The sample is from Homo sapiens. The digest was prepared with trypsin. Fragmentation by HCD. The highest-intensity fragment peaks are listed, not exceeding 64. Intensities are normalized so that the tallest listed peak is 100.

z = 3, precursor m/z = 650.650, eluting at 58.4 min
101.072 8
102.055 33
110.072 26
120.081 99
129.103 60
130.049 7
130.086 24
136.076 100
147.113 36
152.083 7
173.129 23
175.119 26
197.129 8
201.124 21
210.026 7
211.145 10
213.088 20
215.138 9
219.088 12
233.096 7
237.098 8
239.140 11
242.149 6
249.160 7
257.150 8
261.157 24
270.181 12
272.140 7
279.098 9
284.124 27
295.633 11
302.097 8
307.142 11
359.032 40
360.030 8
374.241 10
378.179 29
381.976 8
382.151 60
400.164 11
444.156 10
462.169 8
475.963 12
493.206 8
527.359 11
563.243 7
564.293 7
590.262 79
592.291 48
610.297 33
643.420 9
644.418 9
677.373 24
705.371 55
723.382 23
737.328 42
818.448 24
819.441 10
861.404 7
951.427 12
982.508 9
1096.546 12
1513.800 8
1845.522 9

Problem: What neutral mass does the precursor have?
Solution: 1948.928 Da, the result of (m/z minus 1.00728) times 3.

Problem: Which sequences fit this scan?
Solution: [Acetyl]-HGYPLIIYDVFPDAC[Carbamidomethyl]K (0.90)

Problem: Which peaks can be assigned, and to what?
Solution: 136.076 imm. Y; 120.081 imm. F; 590.262 y5; 382.151 b3-H2O; 129.103 y1-H2O; 705.371 b6-H2O; 592.291 b5-H2O; 737.328 y6; 147.113 y1; 610.297 b5; 378.179 y3; 284.124 internal PDA; 110.072 imm. H; 818.448 b7-H2O; 130.086 y1-NH3; 723.382 b6; 213.088 internal PD; 951.427 y8; 1096.546 b9-H2O; 219.088 b2-H2O; 307.142 y2; 400.164 b3; 295.633 y5 2+; 211.145 internal PL; 444.156 internal PDAC[Carbamidomethyl]; 279.098 internal YD; 493.206 y4; 237.098 b2; 152.083 a1

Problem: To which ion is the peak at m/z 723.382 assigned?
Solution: The ion b6 accounts for m/z 723.382: the first 6 residues (HGYPLI), charge 1+.

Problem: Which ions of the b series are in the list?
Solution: b2, b3, b5 and b6.